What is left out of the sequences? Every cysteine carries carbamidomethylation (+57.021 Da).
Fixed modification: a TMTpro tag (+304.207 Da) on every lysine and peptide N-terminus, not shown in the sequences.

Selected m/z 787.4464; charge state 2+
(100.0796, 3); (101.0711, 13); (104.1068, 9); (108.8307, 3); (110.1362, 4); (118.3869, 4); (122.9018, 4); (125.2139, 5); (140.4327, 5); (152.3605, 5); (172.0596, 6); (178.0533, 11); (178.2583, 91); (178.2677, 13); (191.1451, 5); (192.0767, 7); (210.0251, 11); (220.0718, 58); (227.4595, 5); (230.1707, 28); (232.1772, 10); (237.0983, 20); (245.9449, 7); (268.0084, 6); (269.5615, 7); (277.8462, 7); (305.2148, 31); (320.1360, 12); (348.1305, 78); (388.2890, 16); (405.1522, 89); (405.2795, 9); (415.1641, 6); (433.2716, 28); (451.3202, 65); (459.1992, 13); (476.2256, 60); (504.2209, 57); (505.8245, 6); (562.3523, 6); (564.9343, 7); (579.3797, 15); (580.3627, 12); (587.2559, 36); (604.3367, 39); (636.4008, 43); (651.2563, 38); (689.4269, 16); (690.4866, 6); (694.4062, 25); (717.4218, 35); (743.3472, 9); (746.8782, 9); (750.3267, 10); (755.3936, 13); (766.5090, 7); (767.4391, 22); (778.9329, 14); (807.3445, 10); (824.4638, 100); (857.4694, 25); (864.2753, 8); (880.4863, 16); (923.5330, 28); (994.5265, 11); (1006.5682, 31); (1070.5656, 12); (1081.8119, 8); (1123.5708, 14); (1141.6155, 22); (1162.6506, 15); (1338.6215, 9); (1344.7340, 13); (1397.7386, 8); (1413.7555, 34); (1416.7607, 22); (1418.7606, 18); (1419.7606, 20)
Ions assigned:
451.3202 y1
580.3627 y2
694.4062 y3
857.4694 y4
1141.6155 y7
433.2716 b1
604.3367 b3
717.4218 b4
880.4863 b5
994.5265 b6
1123.5708 b7
562.3523 y2-H2O
405.2795 a1
689.4269 a4
778.9329 parent-NH3^2
101.0711 imm Q
305.2148 whole tag
Matches:
* QGNIYNEK - almost certain
Modifications: only the fixed ones | Formula: C57[13C]14H114N14[15N]4O21 | Theoretical neutral mass: 1572.8757 Da | Precursor mass error: +1.6 ppm | Explained intensity: 24% | Backbone bonds with an ion: 6 of 7 | Precursor neutral mass: 1572.878 Da

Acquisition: Taxon: Mus musculus. Experimental condition: material: heart. Peptides were produced with trypsin as the protease. Instrument: Orbitrap Fusion Lumos, HCD.